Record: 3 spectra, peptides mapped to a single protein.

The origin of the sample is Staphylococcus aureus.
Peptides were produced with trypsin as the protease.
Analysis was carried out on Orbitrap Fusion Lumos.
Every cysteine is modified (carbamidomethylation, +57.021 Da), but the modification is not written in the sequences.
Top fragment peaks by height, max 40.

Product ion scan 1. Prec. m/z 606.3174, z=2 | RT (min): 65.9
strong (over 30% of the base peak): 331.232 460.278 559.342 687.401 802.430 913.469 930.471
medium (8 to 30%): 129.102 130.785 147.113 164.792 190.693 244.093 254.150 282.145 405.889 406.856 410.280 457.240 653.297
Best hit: [Gln->pyro-Glu]-QGLQDQVEALK
Match confidence: 99%
Peak annotations: 129.102 is y1-H2O | 147.113 is y1 | 244.093 is internal-QD | 254.150 is a3 | 282.145 is b3 | 331.232 is y3 | 457.240 is y8-NH3^2 | 460.278 is y4 | 559.342 is y5 | 653.297 is b6 | 687.401 is y6 | 802.430 is y7 | 913.469 is y8-NH3 | 930.471 is y8

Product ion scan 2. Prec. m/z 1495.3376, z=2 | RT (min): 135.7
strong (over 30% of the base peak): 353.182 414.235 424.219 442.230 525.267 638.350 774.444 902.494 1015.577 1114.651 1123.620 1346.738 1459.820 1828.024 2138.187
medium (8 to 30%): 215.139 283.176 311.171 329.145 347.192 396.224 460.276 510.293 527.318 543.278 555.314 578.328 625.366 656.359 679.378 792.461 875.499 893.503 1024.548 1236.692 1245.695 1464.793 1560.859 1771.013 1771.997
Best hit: EIAGAITPVPGGVGPLTITMVLNNTLLAEK
Match confidence: 99%
Peak annotations: 215.139 is a2 | 311.171 is internal-VPGG | 347.192 is y3 | 353.182 is b4-H2O | 414.235 is a5 | 424.219 is b5-H2O | 442.230 is b5 | 460.276 is y4 | 527.318 is a6 | 555.314 is b6 | 638.350 is b7-H2O | 656.359 is b7 | 902.494 is y8 | 1015.577 is y9 | 1114.651 is y10 | 1245.695 is y11 | 1346.738 is y12 | 1459.820 is y13 | 1560.859 is y14 | 1771.013 is y16 | 1828.024 is y17 | 2138.187 is y21

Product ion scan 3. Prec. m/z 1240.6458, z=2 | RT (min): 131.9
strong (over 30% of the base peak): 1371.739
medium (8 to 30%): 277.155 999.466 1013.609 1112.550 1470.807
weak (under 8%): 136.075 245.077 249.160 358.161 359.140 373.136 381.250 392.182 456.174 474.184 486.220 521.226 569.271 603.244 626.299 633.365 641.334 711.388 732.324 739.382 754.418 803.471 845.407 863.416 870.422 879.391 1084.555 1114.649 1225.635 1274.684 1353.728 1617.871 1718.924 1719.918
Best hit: LYIDEQTFVPCTPLGIMEILK
Match confidence: 99%
Peak annotations: 136.075 is immonium Y | 245.077 is internal-DE | 249.160 is a2 | 277.155 is b2 | 358.161 is internal-IDE | 359.140 is internal-PCT | 373.136 is internal-DEQ | 381.250 is internal-PLGI | 392.182 is internal-YID | 474.184 is internal-DEQT | 486.220 is internal-IDEQ | 521.226 is internal-YIDE | 626.299 is internal-PCTPLG | 633.365 is y5 | 641.334 is internal-PLGIME | 803.471 is y7 | 845.407 is b7-H2O | 863.416 is b7 | 1013.609 is y9 | 1114.649 is y10 | 1274.684 is y11 | 1353.728 is y12-H2O | 1371.739 is y12 | 1470.807 is y13 | 1617.871 is y14 | 1718.924 is y15 | 1719.918 is y15+i

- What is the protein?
  Bifunctional protein FolD (folD, Q99V34).

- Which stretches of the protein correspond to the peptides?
  QGLQDQVEALK (17-27), LYIDEQTFVPCTPLGIMEILK (130-150), EIAGAITPVPGGVGPLTITMVLNNTLLAEK (250-279).

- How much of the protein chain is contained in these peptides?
  Coverage = 62/286 residues = 22%.